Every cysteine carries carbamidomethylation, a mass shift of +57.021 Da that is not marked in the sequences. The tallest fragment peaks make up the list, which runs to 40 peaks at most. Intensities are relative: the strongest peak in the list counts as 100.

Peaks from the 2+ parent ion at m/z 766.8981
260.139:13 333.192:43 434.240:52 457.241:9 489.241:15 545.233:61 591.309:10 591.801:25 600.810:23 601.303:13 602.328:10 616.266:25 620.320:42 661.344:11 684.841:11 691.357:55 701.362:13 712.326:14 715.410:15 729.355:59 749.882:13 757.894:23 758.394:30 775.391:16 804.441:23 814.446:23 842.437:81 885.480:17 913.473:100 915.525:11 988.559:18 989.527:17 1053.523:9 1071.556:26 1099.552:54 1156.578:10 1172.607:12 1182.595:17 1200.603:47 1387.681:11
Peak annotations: y_2 333.19, y_3 434.24, b_9++ 457.24, b_5 545.23, b_11-H2O++ 591.80, b_11++ 600.81, b_6 616.27, y_4 620.32, b_12-H2O++ 684.84, y_5 691.36, a_7 701.36, b_7-NH3 712.33, b_7 729.36, prec-H2O++ 757.89, prec-H2O++ isotope 758.39, y_6 804.44, a_8 814.45, b_8 842.44, a_9 885.48, b_9 913.47, y_8 988.56, a_10 1071.56, b_10 1099.55, a_11 1172.61, b_11-H2O 1182.60, b_11 1200.60
Suggested sequence: SRGEDAIIAWTWK [99%]
Theoretical neutral mass: 1531.7783 Da
Precursor mass error: +2.2 ppm
Order not shown by the fragments: S1-D5, W12-K13

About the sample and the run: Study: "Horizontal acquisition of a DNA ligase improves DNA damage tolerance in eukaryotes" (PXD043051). Source organism: Adineta vaga. Conditions of this sample: material: whole animal soluble protein extract. Peptides were generated by digestion with trypsin. Spectra from timsTOF Pro.